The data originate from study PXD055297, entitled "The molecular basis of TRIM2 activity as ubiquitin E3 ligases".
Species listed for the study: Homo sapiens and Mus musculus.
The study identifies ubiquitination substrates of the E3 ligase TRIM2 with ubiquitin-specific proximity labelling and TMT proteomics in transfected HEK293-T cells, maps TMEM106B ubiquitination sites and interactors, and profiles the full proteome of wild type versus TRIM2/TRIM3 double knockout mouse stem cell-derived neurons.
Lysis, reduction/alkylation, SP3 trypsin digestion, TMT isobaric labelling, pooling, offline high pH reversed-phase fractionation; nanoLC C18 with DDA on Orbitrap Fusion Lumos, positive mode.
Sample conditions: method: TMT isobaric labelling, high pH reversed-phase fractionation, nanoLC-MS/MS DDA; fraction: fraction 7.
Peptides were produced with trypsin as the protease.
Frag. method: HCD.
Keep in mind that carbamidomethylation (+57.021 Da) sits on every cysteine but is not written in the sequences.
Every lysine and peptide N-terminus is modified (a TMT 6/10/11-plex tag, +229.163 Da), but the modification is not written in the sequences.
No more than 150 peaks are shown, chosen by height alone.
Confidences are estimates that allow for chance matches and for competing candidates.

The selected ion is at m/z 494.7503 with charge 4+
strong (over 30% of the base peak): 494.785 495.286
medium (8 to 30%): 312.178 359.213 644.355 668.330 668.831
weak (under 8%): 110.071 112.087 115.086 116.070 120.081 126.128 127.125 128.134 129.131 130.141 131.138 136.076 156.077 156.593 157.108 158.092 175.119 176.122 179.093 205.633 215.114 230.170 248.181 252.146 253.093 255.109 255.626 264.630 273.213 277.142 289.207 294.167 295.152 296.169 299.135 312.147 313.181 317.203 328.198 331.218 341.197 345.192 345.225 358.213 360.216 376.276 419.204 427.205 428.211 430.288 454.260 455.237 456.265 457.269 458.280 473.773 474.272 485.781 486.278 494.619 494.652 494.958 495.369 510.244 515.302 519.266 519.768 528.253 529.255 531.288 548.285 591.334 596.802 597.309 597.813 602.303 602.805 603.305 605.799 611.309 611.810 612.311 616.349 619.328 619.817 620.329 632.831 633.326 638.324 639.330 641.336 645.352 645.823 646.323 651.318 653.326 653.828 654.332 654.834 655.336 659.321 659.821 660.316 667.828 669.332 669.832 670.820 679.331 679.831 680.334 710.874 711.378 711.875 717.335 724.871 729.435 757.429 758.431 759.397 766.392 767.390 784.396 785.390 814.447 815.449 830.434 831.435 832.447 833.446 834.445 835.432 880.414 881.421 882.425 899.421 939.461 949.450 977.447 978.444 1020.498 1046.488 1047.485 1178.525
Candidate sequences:
1) EPYFDRPSNITDHR - very high, 99%
PTMs: only the fixed ones
Formula: C84[13C]4H131N24[15N]O27
Theoretical neutral mass: 1974.9751 Da
Intensity explained: 41%
Bond coverage: 12 of 13
From protein: YLP motif-containing protein 1 (Ylpm1, Q9R0I7)
Protein positions: 935-948
Protein's organism: Mus musculus
Peak identities:
110.07: imm(H)
112.09: imm(R-17)
120.08: imm(F)
126.13: reporter ion
127.13: reporter ion
128.13: reporter ion
129.13: reporter ion
130.14: reporter ion
131.14: reporter ion
136.08: imm(Y)
156.59: y2^2+
157.11: y1-18
158.09: y1-17
175.12: y1
176.12: y1 13C
230.17: intact tag
253.09: internal DH
255.63: y4-18^2+
264.63: y4^2+
294.17: y2-18
295.15: y2-17
299.14: internal PSN
312.18: y2
313.18: y2 13C
331.22: a1
359.21: b1
360.22: b1 13C
419.20: internal FDR
427.21: y3
428.21: y3 13C
455.24: internal RPSN
456.27: b2
457.27: b2 13C
510.24: y4-18
519.27: b6^2+
519.77: b6^2+ 13C
528.25: y4
529.26: y4 13C
548.29: y9^2+
591.33: a3
602.30: b8-18^2+
602.81: b8-18^2+ 13C
603.31: b8-18^2+ 13C2
605.80: y10^2+
611.31: b8^2+
611.81: b8^2+ 13C
612.31: b8^2+ 13C2
619.33: b3
620.33: b3 13C
641.34: y5
659.32: b9-18^2+
659.82: b9-18^2+ 13C
668.33: b9^2+
668.83: b9^2+ 13C
669.33: b9^2+ 13C2
669.83: b9^2+ 13C3
670.82: y11-17^2+
679.33: y11^2+
679.83: y11^2+ 13C
680.33: y11^2+ 13C2
724.87: b10^2+
766.39: b4
767.39: b4 13C
881.42: b5
882.43: b5 13C
939.46: y8
1020.50: b6-17